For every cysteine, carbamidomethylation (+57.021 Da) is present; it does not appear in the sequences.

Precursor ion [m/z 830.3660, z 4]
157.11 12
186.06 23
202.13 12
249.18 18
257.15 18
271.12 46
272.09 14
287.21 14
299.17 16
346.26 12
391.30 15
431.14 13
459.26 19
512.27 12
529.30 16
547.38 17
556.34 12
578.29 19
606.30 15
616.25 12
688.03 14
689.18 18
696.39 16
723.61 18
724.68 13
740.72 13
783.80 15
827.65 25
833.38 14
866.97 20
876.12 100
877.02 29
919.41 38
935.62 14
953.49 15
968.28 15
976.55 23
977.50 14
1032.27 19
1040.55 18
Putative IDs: unknown
Observed mass: 3317.435 Da

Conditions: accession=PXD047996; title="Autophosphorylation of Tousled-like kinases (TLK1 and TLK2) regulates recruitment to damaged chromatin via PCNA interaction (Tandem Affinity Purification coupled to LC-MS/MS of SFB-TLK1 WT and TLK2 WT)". Sample source (organism): Homo sapiens. The study asks how Tousled-like kinases TLK1 and TLK2 are recruited to damaged chromatin. This dataset holds tandem affinity purification mass spectrometry of tagged wild-type TLK1 and TLK2 expressed in HEK293T cells to identify their interaction partners. SFB-tagged bait transfected into HEK293T; streptavidin then S-protein tandem affinity purification; short in-gel trypsin digestion; C18 nanoLC (Xselect CSH, 100 min) on Orbitrap Fusion, top-10 DDA with HCD, ion-trap MS2. Conditions of this sample: strain: HEK293T; material: cell lysate, soluble fraction; genotype: overexpression of SFB-tagged TLK2 wild type; treatment: bait SFB-TLK2; time: 24 hours after transfection; medium: DMEM with 10% fetal bovine serum; extract: tandem affinity purification (streptavidin, S-protein). Instrument for these spectra: Orbitrap Fusion. Fragments were measured at unit resolution, so match them within 0.5 m/z.